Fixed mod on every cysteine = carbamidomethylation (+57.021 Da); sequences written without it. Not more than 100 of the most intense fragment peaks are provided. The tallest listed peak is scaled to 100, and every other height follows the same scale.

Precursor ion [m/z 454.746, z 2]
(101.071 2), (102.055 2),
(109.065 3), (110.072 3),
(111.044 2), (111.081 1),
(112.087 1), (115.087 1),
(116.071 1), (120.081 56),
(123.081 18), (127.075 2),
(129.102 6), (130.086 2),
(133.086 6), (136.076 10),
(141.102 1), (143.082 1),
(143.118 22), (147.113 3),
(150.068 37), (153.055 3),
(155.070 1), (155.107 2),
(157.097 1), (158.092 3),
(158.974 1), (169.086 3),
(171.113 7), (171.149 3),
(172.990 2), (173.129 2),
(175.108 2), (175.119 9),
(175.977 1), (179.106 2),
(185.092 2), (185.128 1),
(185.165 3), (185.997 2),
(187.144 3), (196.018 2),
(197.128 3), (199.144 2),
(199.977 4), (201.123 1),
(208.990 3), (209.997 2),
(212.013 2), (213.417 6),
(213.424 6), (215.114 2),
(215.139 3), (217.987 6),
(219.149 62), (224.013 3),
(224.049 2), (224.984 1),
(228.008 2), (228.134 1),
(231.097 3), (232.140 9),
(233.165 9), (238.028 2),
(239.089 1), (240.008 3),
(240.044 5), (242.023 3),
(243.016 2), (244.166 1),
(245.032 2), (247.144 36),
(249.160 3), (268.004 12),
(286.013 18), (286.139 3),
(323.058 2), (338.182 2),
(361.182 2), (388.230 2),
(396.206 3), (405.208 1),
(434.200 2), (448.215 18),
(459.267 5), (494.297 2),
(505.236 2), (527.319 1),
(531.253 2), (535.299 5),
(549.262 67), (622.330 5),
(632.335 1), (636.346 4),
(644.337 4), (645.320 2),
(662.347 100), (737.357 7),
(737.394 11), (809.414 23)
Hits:
1. VFITSEGR, 0.99
Formula: C40H65N11O13
Monoisotopic mass: 907.4763 Da
Share of listed intensity explained: 56%
Source protein: Mini-chromosome maintenance complex-binding protein (MCMBP, Q9BTE3)
Position in protein: 505-512
Measured neutral mass: 907.477 Da
Peptide ends: one end was not made by the enzyme
Peak identities:
662.347,y6
549.262,y5
219.149,a2
120.081,immonium F
247.144,b2
809.414,y7
448.215,y4
175.119,y1
232.140,y2
644.337,y6-H2O
215.139,internal IT
187.144,internal IT-CO
396.206,y7-H2O^2
158.092,y1-NH3
197.128,internal IT-H2O
215.114,y2-NH3
361.182,y3
102.055,immonium E
645.320,y6-NH3
531.253,y5-H2O
112.087,immonium R-NH3
405.208,y7^2

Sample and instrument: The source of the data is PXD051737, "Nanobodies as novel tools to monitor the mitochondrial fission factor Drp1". Taxonomy: Homo sapiens. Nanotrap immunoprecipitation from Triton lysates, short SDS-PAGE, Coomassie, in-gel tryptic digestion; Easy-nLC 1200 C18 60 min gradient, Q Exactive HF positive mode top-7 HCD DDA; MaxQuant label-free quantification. The sample: strain: U2OS; material: cell lysate pull-down (bound fraction); extract: nanotrap immunoprecipitation. Protease for the digest: trypsin. Data acquired on Q Exactive HF. Charge deconvolution was applied to those fragments whose charge was readable.